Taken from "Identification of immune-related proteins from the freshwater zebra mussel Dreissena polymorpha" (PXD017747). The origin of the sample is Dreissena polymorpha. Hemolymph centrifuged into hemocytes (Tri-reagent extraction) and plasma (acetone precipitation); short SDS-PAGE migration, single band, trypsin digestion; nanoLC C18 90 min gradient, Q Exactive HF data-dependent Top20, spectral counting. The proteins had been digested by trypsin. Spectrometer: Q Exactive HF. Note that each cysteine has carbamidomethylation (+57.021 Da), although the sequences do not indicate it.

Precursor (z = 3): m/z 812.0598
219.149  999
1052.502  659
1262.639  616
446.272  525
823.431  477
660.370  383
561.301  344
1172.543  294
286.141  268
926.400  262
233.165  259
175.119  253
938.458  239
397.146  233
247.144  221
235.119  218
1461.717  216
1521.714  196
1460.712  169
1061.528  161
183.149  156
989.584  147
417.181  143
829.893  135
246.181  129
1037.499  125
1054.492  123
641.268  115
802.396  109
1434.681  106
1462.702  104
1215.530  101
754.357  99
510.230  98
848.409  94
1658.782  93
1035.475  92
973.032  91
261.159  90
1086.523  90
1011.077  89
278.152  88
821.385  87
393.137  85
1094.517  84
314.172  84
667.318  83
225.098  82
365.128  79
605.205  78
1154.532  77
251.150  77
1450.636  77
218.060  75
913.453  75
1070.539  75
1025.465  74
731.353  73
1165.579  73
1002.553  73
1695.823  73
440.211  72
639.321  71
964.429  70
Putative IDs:
- FVDGLMIHSGN(+0.98)PINDYVDTAVR	98%
Elemental formula: C107H164N28O35S
Explained intensity: 62%
Bond coverage: 13 of 21
Taxon: Dreissena polymorpha
Neutral mass: 2433.158 Da
Order not fixed by the main ion series: F1-V2, D3-I7, G10-N11, T19-V21
Peak identities:
219.149  999 = a2+
1052.502  659 = y9+
1262.639  616 = y11+
446.272  525 = y4+
823.431  477 = y7+
660.370  383 = y6+
561.301  344 = y5+
1172.543  294 = b11+
286.141  268 = int DGL
926.400  262 = ?
233.165  259 = ?
175.119  253 = y1+
938.458  239 = y8+
397.146  233 = int HSGN(+0.98)
247.144  221 = b2+
235.119  218 = ?
1461.717  216 = ?
1521.714  196 = y14+
1460.712  169 = ?
1061.528  161 = ?
183.149  156 = ?
989.584  147 = ?
417.181  143 = int DGLM
829.893  135 = y15++
246.181  129 = ?
1037.499  125 = ?
1054.492  123 = ?
641.268  115 = ?
802.396  109 = ?
1434.681  106 = y13+
1462.702  104 = ?
1215.530  101 = ?
754.357  99 = ?
510.230  98 = ?
848.409  94 = ?
1658.782  93 = y15+
1035.475  92 = y9-NH3+
973.032  91 = ?
261.159  90 = ?
1086.523  90 = ?
1011.077  89 = ?
278.152  88 = ?
821.385  87 = y15-NH3++
393.137  85 = ?
1094.517  84 = y20++
314.172  84 = ?
667.318  83 = ?
225.098  82 = int HS
365.128  79 = ?
605.205  78 = ?
1154.532  77 = b11-H2O+
251.150  77 = int IH
1450.636  77 = ?
218.060  75 = ?
913.453  75 = b8+
1070.539  75 = ?
1025.465  74 = ?
731.353  73 = ?
1165.579  73 = y10+
1002.553  73 = ?
1695.823  73 = ?
440.211  72 = int N(+0.98)PIN
639.321  71 = ?
964.429  70 = ?